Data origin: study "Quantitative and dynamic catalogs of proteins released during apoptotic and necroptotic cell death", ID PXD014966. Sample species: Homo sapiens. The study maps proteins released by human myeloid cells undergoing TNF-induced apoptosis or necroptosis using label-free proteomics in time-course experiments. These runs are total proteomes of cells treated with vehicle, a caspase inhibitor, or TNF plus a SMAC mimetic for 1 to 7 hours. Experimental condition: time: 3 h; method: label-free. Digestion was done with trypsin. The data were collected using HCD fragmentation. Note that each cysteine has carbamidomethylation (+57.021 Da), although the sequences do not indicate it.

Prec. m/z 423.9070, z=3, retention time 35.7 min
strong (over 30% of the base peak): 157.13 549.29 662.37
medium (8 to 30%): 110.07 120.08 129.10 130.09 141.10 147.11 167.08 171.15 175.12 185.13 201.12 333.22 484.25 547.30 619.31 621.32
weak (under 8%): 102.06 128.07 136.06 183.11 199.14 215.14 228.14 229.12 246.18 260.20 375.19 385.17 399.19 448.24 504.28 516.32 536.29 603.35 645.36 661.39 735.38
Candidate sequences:
1) VVLSLHHPPDR, fairly high
Mods: none
Theoretical neutral mass: 1268.6990 Da
Explained intensity: 15%
Bonds covered: 4 of 10
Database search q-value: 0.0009
Source protein: Nuclear pore complex protein Nup98-Nup96 (NUP98, P52948)
Residues the ladder does not order: L3-H6, P8-D10
Ion assignments:
- immonium H, 110.07
- a2, 171.15
- y1, 175.12
- b2, 199.14
- y4, 484.25
- y9++, 536.29
- y5, 621.32